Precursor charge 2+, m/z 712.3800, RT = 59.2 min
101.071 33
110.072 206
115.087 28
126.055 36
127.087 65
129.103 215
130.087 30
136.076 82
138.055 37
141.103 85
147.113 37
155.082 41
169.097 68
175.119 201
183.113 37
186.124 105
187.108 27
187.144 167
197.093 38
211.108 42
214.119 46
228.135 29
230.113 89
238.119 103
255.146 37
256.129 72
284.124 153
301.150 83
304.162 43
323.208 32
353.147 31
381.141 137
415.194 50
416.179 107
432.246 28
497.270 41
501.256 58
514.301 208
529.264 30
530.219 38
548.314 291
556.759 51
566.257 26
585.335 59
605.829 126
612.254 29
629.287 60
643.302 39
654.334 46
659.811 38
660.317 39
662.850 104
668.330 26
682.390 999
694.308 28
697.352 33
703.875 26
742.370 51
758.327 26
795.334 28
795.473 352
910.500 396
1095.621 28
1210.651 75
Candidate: VNNK(cm)DLPAPIER
Estimated probability: 75%
Close rivals: n/a
Marked peaks: y1 (175.12); y2 (304.16); y4 (514.30); y5 (585.34); y6 (682.39); y7 (795.47); y8 (910.50); y10 (1210.65); y10++ (605.83); y11++ (662.85); b2 (214.12); b5 (629.29); b6 (742.37); y4-NH3 (497.27); y11-NH3++ (654.33); b2-NH3 (197.09); a2 (186.12); precursor-NH3++ (703.88); internal PA-CO (141.10); internal PA (169.10); internal NK(cm) (301.15); internal NNK(cm) (415.19); internal NK(cm)D (416.18); internal NK(cm)DL (529.26); internal NNK(cm)D (530.22)

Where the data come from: Protein cleavage by trypsin. Fragmentation by HCD; spectra measured on Q Exactive HF.